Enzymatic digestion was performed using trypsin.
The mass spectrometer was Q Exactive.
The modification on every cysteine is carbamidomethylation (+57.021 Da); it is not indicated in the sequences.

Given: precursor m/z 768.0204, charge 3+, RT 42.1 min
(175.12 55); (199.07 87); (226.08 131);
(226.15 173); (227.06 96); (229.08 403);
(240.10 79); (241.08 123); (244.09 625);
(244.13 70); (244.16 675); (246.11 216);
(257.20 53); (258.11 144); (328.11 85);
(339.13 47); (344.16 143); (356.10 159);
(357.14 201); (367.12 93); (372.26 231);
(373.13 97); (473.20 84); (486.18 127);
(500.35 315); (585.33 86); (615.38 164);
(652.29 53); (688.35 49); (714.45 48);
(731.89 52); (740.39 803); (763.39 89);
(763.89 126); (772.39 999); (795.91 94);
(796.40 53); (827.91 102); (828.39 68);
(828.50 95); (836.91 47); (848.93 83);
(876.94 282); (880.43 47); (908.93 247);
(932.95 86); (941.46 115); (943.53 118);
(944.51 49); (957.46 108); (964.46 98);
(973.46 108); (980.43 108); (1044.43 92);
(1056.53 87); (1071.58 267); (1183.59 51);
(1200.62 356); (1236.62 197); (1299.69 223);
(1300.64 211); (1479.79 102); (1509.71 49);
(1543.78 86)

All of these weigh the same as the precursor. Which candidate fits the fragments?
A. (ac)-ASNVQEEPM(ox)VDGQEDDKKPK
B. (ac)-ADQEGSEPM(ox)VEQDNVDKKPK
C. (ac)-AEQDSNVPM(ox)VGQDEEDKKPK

B, sequence (ac)-ADQEGSEPM(ox)VEQDNVDKKPK. The b and y ions that match come to 5 for A, 19 for B and 6 for C.

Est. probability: 0.99
Marked peaks: y2-18 (226.15), b2 (229.08), int(QE-18) (240.10), int(DQ) (244.09), int(DK) (244.13), y2 (244.16), int(KK) (257.20), int(QE) (258.11), b3-18 (339.13), int(PM(ox)V) (344.16), b3 (357.14), y3 (372.26), int(DQE) (373.13), int(EPM(ox)V) (473.20), b4 (486.18), y4 (500.35), y5 (615.38), y6 (714.45), y13-64^2 (740.39), y13-18^2 (763.39), y13-17^2 (763.89), y13^2 (772.39), y14-18^2 (827.91), y14-17^2 (828.39), y7 (828.50), y14^2 (836.91), y16-64^2 (876.94), y15^2 (880.43), y16^2 (908.93), y17-64^2 (941.46), y8 (943.53), y17-18^2 (964.46), y17^2 (973.46), y9 (1071.58), y10-17 (1183.59), y10 (1200.62), y11 (1299.69), y13 (1543.78)